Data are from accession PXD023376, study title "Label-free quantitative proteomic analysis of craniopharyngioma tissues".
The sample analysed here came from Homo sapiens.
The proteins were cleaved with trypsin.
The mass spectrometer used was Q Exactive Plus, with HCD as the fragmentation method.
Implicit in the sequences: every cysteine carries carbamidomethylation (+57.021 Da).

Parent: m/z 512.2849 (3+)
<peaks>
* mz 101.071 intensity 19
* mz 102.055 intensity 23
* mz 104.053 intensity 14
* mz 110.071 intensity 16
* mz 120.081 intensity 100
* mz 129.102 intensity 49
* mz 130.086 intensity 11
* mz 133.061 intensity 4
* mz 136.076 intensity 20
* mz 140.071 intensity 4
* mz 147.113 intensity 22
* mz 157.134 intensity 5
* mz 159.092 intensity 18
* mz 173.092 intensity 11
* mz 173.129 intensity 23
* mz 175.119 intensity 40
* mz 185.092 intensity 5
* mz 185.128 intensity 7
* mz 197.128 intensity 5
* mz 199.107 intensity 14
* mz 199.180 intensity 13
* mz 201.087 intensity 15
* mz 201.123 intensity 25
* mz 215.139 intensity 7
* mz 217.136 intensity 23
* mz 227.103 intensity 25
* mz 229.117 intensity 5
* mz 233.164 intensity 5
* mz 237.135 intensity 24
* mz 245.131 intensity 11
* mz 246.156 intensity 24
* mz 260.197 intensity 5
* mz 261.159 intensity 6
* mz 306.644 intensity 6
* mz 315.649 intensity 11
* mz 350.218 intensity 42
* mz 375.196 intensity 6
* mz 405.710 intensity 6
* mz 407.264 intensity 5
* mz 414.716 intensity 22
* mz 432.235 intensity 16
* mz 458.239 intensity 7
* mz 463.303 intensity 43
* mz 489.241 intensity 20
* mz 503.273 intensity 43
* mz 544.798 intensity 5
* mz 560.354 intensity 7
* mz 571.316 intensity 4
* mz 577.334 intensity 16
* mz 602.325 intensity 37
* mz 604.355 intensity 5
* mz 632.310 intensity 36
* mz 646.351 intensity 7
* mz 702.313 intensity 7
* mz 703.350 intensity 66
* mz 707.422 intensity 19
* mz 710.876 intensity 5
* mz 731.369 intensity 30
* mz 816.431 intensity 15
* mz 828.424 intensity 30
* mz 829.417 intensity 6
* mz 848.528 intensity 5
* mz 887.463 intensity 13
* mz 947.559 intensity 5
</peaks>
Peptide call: VHILPFPEINEAR
P(correct): 99%
Alternative assignments: none
PTMs: none; Elemental formula: C71H111N19O19; Calculated mass: 1533.8304 Da; Precursor mass error: +1.6 ppm; Intensity explained: 51%; Observed mass: 1533.833 Da; Stretches of unproven order: V1-H2
Fragment assignments:
mz,ion
102.06,Imm-E
110.07,Imm-H
120.08,Imm-F
173.09,internal-EA-CO
175.12,y1
199.11,internal-PE-CO
201.09,internal-EA
217.14,internal-PF-CO
227.10,internal-PE
237.14,b2
245.13,internal-PF
246.16,y2
350.22,b3
375.20,y3
405.71,y7-H2O++
414.72,y7++
463.30,b4
489.24,y4
560.35,b5
602.33,y5
707.42,b6
731.37,y6
828.42,y7